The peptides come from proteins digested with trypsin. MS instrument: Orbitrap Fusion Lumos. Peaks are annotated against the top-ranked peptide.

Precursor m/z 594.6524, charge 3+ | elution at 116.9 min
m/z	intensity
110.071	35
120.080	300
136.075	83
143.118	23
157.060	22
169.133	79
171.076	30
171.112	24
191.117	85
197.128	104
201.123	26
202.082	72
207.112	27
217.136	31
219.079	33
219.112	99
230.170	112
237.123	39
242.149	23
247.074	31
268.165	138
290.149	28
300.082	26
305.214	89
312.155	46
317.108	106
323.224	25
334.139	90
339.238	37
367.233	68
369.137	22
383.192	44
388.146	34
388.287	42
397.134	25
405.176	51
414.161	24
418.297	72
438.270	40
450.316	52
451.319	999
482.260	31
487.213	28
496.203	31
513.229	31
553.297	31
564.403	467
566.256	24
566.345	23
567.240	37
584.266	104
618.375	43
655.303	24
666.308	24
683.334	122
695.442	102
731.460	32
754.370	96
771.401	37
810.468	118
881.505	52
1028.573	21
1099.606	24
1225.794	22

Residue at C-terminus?
That is lysine (K).

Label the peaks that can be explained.
y1 +K(tmtpro)	451.319
y2 +L	564.403
y3 +M	695.442
y4 +D	810.468
y5 +A	881.505
y6 +F	1028.573
y7 +A	1099.606
b2 +SN	202.082
b3 +D	317.108
b4 +P	414.161
b5 +V	513.229
b6 +A	584.266
b7 +V	683.334
b8 +A	754.370
b3-NH3	300.082
b4-NH3	397.134
b5-NH3	496.203
b6-H2O	566.256
b6-NH3	567.240
b7-NH3	666.308
int. VA-CO	143.118
int. PV-CO	169.133
int. VA	171.112
int. AF-CO	191.117
int. PV	197.128
int. DM-CO	219.079
int. AF	219.112
int. AVA	242.149
int. DM	247.074
int. PVA	268.165
int. AFA	290.149
int. DPV	312.155
int. FAD	334.139
int. PVAV	367.233
int. DPVA	383.192
int. AFAD	405.176
int. PVAVA	438.270
immonium F	120.080
intact tag	305.214

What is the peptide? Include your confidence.
SNDPVAVAFADMLK(tmtpro)
Assignment confidence: very high, 99%
Runners-up: none close

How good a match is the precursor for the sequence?
Error in ppm: 0.0 (calculated m/z 594.6524).